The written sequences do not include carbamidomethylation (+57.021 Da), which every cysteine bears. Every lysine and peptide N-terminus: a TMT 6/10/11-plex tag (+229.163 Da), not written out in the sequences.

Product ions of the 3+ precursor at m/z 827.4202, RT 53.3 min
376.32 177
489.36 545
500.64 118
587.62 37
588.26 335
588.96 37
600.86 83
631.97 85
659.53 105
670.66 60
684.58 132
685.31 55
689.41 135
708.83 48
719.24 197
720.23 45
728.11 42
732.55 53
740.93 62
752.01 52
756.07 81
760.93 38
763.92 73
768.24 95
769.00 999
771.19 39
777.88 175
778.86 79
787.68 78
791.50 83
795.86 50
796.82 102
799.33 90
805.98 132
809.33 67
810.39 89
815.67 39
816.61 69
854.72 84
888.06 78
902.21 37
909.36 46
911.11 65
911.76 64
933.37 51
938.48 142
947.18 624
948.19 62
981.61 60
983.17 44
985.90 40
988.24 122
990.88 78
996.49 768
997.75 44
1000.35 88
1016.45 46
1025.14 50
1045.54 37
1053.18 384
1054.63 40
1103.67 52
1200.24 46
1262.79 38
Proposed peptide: GHSFNVEFDDSQDNAVLK
Match confidence: confident, 99%
Also possible: n/a
Theoretical neutral mass: 2479.2385 Da | Error: +0.1 ppm | Share of listed intensity explained: 48% | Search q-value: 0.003 | Precursor neutral mass: 2479.239 Da | Peptide ends: one end was not made by the enzyme | Order not shown by the fragments: G1-E7, F8-D9, D13-N14
What each peak is: 996.49: b16(2+), 947.18: b15(2+), 489.36: y2, 1053.18: b17(2+), 588.26: y3, 376.32: y1, 689.41: b10(2+), 500.64: b7(2+), 659.53: y4, 796.82: b12(2+), 1000.35: b7, 631.97: b9(2+), 854.72: b13(2+) or y13(2+), 600.86: y9-18(2+), 740.93: y11(2+), 1103.67: y8, 1016.45: y7, 1262.79: b9

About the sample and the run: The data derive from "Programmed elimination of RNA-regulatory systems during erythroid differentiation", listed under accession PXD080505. Species in the dataset: Homo sapiens and Mus musculus. Sample conditions: material: sorted blood reticulocytes; method: TMT multiplexed, SPS-MS3 with FAIMS; fraction: BPRP fraction 12. Proteins were cut into peptides with trypsin. Fragmentation was carried out by CID. Fragments were measured at unit resolution, so match them within 0.5 m/z.